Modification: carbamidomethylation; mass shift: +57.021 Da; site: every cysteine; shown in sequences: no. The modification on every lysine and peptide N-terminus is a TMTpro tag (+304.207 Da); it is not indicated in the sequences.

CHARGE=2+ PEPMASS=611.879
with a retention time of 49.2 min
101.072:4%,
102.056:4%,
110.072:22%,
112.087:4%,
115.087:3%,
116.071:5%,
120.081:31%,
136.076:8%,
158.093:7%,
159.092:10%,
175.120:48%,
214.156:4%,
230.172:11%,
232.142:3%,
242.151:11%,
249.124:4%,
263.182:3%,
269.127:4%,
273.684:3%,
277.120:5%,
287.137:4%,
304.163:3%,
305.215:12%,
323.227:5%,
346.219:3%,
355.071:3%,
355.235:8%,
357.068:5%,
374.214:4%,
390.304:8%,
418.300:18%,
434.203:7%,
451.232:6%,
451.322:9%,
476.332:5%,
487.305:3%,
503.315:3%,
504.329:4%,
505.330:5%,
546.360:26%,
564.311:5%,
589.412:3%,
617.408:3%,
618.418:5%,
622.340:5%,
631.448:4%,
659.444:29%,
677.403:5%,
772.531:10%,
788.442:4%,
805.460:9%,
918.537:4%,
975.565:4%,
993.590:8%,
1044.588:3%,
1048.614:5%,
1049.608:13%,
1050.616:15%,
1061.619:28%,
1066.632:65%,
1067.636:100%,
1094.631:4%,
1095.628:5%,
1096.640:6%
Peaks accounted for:
y1 +R 175.120
y2 +E 304.163
y3 +F 451.232
y4 +I 564.311
y5 +L 677.403
y6 +Q 805.460
b1 +I 418.300
b2 +Q 546.360
b3 +L 659.444
b4 +I 772.531
y1-NH3 158.093
y2-NH3 287.137
y3-NH3 434.203
a1 390.304
a3 631.448
internal QLI 355.235
imm(Q) 101.072
imm(E) 102.056
imm(R-NH3) 112.087
imm(F) 120.081
tag ion 305.215
Suggested sequence: IQLIFER
Probability: 99%
Modifications: only the fixed ones
Molecular formula: C51[13C]7H96N12[15N]2O14
Calculated monoisotopic mass: 1221.7406 Da
Intensity explained: 37%
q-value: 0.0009
Source protein: Spliceosome associated factor 3, U4/U6 recycling protein (Sart3, Q9JLI8)
Order taken from the database: none

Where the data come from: The sample was sourced from Mus musculus. Experimental condition: material: medial prefrontal cortex. The digestion used trypsin. The instrument was Orbitrap Fusion Lumos.